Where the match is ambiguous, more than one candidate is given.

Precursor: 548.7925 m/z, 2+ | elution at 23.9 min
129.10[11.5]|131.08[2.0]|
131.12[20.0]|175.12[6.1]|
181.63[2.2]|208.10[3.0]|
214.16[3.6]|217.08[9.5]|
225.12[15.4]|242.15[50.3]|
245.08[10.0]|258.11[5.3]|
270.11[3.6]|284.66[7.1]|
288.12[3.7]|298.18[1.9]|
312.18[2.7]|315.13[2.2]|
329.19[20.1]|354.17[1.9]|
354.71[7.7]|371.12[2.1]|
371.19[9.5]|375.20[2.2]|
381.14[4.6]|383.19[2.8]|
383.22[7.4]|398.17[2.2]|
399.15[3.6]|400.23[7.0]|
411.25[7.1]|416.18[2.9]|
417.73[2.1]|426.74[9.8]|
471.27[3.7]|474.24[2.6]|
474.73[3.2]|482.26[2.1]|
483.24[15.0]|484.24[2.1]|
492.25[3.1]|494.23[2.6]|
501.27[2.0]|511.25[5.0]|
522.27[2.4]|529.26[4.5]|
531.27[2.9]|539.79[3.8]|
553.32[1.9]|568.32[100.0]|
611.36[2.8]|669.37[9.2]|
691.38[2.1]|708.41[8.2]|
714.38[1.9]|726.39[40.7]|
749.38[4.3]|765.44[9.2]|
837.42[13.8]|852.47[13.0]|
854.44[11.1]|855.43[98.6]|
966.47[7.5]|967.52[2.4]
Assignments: y1 at 175.12 | a2 at 214.16 | b2-NH3 at 225.12 | b2 at 242.15 | internal QE at 258.11 | internal EGT-H2O at 270.11 | y6²⁺ at 284.66 | internal EGT at 288.12 | internal QEG at 315.13 | y3 at 329.19 | b3-NH3 at 354.17 | b3 at 371.19 | y4 at 400.23 | internal QEGT at 416.18 | y5 at 471.27 | y10-H2O²⁺ at 483.24 | y10²⁺ at 492.25 | a5 at 501.27 | b5-H2O at 511.25 | b5 at 529.26 | precursor-H2O²⁺ at 539.79 | y6 at 568.32 | y7 at 669.37 | y8 at 726.39 | y9-H2O at 837.42 | y9 at 855.43 | y10-NH3 at 966.47
ID: LQEGTPAAPGR
How sure: 0.99
PTMs: none
Calculated monoisotopic mass: 1095.5673 Da
Precursor error: +2.9 ppm
Explained intensity: 70%
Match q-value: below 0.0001
Source protein: Treacle protein isoform X2 (Tcof1, A0A9J7GTW8)

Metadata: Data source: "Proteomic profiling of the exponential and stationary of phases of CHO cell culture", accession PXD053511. The analysed material came from Cricetulus griseus. The sample: strain: CHO-K1GS (non-antibody producing); material: cell pellet; medium: CD FortiCHO with 4 mM L-glutamine; treatment: cycloheximide before harvest; dose: 100 µg/ml for 5 min; time: 96 h (exponential phase). Proteins were cut into peptides with trypsin. Run on Orbitrap Eclipse, fragmented with HCD.